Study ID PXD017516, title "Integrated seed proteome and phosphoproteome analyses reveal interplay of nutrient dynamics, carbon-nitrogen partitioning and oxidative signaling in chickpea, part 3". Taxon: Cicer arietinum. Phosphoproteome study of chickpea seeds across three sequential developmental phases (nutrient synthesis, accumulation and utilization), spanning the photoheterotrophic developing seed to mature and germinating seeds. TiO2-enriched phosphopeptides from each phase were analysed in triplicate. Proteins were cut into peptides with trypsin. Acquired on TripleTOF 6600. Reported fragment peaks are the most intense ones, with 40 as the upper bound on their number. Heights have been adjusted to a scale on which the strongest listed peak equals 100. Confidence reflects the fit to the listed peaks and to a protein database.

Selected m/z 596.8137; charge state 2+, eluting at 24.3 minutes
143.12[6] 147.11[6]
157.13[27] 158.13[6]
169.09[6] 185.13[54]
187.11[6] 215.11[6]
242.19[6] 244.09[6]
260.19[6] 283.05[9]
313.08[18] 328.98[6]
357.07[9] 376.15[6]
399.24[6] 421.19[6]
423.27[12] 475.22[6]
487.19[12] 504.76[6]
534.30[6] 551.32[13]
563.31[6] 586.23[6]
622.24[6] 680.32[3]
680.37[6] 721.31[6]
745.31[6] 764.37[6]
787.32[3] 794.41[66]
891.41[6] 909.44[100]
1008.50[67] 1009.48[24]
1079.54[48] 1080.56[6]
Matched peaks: 147.11 y1 +K, 423.27 y3 +YL, 551.32 y4 +Q, 680.37 y5 +E, 794.41 y7 +GG, 909.44 y8 +D, 1008.50 y9 +V, 504.76 y9++, 1079.54 y10 +A, 185.13 b2 +IA, 534.30 y4-NH3, 157.13 a2
Shortlist:
1. IAVDGGEQYLK, very strong, 99%
Monoisotopic mass: 1191.6136 Da | Precursor error: -0.6 ppm | Explained intensity: 67% | Bonds covered: 8 of 10 | Protein: Pyridoxamine 5'-phosphate oxidase family protein (LOC101495584, V9PIY4) | Protein positions: 300-310 | Organism: Cicer arietinum | Neutral mass: 1191.613 Da | Order not shown by the fragments: Y9-L10